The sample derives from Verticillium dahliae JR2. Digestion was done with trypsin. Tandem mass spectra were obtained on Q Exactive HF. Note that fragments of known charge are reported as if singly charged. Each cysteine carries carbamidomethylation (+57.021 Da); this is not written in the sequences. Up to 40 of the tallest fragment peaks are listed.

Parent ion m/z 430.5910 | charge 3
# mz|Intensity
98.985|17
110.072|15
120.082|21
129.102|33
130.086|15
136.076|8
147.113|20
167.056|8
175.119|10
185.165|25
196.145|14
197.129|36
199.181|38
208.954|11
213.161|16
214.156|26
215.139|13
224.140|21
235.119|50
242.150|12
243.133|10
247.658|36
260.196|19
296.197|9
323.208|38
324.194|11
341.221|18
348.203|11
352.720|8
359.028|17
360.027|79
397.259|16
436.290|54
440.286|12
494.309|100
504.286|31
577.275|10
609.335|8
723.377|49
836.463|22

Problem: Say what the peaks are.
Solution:
m/z 110.072: imm(H)
m/z 129.102: y1-H2O
m/z 130.086: y1-NH3
m/z 147.113: y1
m/z 185.165: int LV-CO
m/z 213.161: int LV
m/z 214.156: a2
m/z 224.140: b2-H2O
m/z 235.119: int PH
m/z 242.150: b2
m/z 247.658: y4²⁺
m/z 260.196: y2
m/z 323.208: b3-H2O
m/z 324.194: b3-NH3
m/z 341.221: b3
m/z 348.203: int PHI
m/z 397.259: y3
m/z 436.290: b4-H2O
m/z 440.286: int VLIN
m/z 494.309: y4
m/z 609.335: y5
m/z 723.377: y6
m/z 836.463: y7

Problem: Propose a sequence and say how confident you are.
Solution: QLVLINDPHIK - 0.99

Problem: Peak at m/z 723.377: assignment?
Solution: Peak at m/z 723.377, assigned y6: the last 6 residues (NDPHIK), charge 1+.

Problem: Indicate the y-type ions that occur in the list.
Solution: y1, y2, y3, y4, y5, y6 and y7.